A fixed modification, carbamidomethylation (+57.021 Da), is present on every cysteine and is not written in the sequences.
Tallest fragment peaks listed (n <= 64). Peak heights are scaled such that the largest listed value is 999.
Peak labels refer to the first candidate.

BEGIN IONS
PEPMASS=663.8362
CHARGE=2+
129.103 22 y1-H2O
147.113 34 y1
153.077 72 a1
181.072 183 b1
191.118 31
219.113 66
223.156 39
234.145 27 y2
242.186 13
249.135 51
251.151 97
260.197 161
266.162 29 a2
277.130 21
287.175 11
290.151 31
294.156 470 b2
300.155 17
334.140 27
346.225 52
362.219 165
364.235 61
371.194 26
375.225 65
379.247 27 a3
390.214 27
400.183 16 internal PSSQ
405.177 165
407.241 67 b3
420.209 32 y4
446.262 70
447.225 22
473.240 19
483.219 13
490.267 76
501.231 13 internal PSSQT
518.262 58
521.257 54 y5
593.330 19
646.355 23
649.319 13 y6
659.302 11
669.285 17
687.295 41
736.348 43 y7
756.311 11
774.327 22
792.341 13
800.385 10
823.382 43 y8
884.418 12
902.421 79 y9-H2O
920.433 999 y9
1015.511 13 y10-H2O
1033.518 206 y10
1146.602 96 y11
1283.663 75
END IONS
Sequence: [Carbamyl]-HLIPSSQTGESK, 85%
Modified residues: carbamylation on the N-terminus | Formula: C55H91N17O21 | Calculated monoisotopic mass: 1325.6575 Da | Precursor error: +0.2 ppm | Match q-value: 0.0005

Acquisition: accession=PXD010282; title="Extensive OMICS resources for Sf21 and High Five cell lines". Species listed for the study: Spodoptera frugiperda and Trichoplusia ni. Recorded for this sample: strain: High Five; material: cells; extract: tryptic peptides, high pH reversed-phase prefractionated; method: MaxQuant Andromeda peak list, HCD FTMS. Digestion protease: trypsin. Charge deconvolution was applied to those fragments whose charge was readable.